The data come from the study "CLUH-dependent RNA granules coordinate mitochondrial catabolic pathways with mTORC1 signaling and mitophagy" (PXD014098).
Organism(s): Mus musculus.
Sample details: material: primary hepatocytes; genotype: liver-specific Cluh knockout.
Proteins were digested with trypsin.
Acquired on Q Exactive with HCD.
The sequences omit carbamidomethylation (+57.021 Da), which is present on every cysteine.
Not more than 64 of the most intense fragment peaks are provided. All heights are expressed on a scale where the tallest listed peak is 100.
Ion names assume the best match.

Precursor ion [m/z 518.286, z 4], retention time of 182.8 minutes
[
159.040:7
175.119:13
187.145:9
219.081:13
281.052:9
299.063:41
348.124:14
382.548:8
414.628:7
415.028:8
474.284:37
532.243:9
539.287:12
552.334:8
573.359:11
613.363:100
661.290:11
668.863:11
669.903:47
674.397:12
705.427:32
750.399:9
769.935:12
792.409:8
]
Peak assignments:
175.119,y1
474.284,y3
573.359,y4
674.397,y5
613.363,y10^2
669.903,y11^2
705.427,y12^2
769.935,y13^2
219.081,b2
348.124,b3
532.243,b5
661.290,b6
Sequence: AM[Oxidation]EIAEALGRIPQTVLWR, confident, 99%
Modified residues: oxidation on M2; Chemical formula: C92H152N26O26S; Matched intensity: 70%; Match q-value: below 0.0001; Order not shown by the fragments: A1-M2, I4-A5, G9-Q13, L16-W17